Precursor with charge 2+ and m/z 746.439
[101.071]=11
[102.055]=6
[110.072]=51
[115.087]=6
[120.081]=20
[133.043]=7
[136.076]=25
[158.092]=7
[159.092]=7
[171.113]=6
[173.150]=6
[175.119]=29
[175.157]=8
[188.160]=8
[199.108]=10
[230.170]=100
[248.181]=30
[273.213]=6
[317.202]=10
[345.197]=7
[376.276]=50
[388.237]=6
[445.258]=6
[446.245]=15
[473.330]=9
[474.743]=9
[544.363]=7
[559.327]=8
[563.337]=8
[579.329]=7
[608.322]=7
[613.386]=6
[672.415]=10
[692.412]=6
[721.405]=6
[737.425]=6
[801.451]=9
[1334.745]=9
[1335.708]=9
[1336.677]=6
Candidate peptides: {"[TMT6plex]-SELLESLDK[TMT6plex]": 0.99}
PTMs: a TMT 6/10/11-plex tag on the N-terminus and a TMT 6/10/11-plex tag on K9 | Chemical formula: C60[13C]8H116N12[15N]2O22 | Explained intensity: 39% | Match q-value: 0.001 | Protein: Pregnancy zone protein-like (PZP, A0ABI7YCX2) | Residues: 1172-1180 | Species: Felis catus | Residues the ladder does not order: S6-D8
Annotated peaks: y1 376.276 | b1 317.202 | b2 446.245 | b3 559.327 | b4 672.415 | b5 801.451 | y8-H2O++ 579.329 | prec-H2O++ 737.425 | imm E 102.055 | whole tag 230.170

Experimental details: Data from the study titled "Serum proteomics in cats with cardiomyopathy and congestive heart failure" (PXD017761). Species sampled: Felis catus. Conditions of this sample: material: serum. Enzyme used for proteolysis: trypsin. What were the spectra measured on? Q Exactive.